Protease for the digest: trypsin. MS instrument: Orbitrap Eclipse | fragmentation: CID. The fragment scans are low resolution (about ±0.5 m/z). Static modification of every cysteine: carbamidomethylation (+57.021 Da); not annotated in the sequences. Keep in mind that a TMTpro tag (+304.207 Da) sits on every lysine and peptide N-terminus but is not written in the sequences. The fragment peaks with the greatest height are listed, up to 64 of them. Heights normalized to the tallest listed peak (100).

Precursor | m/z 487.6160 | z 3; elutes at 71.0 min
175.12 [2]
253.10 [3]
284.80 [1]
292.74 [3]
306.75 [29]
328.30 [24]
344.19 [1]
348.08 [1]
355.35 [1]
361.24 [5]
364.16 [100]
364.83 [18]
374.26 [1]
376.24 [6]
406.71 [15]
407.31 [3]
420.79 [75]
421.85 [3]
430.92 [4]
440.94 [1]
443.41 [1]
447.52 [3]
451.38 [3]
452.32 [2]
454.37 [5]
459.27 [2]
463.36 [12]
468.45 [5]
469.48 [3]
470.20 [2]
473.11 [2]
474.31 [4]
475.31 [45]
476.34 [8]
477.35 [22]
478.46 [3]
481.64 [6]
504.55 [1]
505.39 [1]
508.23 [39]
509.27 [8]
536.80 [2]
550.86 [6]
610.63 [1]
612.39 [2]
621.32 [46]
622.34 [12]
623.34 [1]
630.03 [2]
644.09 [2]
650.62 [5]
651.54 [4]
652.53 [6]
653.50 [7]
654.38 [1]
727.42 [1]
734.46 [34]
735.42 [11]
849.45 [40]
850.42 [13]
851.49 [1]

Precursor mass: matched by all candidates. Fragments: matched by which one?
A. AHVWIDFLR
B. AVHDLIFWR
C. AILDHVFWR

B

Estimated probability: 0.99
Assignments:
364.16 b_4++
420.79 b_5++
621.32 y_4
475.31 b_2
849.45 y_6
508.23 y_3
734.46 y_5
306.75 b_3++
477.35 b_6++
850.42 y_6 isotope
622.34 y_4 isotope
735.42 y_5 isotope
509.27 y_3 isotope
476.34 b_2 isotope
376.24 b_1
550.86 b_7++
361.24 y_2
644.09 b_8++
727.42 b_4